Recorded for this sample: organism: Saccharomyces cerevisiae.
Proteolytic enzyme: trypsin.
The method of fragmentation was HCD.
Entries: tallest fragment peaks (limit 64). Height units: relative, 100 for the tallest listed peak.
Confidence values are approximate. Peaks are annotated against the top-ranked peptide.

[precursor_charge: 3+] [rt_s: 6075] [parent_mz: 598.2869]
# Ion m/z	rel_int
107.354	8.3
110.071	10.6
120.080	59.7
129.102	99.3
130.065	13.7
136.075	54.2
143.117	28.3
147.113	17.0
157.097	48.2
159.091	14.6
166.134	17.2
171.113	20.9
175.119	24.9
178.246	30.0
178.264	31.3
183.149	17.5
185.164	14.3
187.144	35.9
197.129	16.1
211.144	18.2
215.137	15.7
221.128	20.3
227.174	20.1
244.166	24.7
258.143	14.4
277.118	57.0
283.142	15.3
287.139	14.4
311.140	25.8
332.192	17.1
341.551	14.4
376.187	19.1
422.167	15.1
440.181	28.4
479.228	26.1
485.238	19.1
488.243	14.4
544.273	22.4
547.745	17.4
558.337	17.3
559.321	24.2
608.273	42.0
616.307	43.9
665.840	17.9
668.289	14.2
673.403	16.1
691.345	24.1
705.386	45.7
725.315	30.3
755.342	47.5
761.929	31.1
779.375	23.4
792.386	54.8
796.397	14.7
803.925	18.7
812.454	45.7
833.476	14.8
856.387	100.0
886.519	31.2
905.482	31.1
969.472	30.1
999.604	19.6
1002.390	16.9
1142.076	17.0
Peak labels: 147.11 y1, 332.19 y3, 479.23 y4, 608.27 y5, 755.34 y6, 856.39 y7, 969.47 y8, 485.24 y8++, 157.10 b2, 725.32 b6, 544.27 y5-CH4SO, 691.35 y6-CH4SO, 792.39 y7-CH4SO, 129.10 a2, 258.14 a3, 376.19 int(FEV), 440.18 int(EYF), 120.08 immonium F, 136.08 immonium Y
Sequence: GVEYFEVITFEM(+15.99)GQK (almost certain)
Modifications: oxidation on M12
Elemental formula: C82H121N17O26S
Calculated mass: 1791.8389 Da
Mass error: -0.0 ppm
Matched intensity: 43%
Observed mass: 1791.839 Da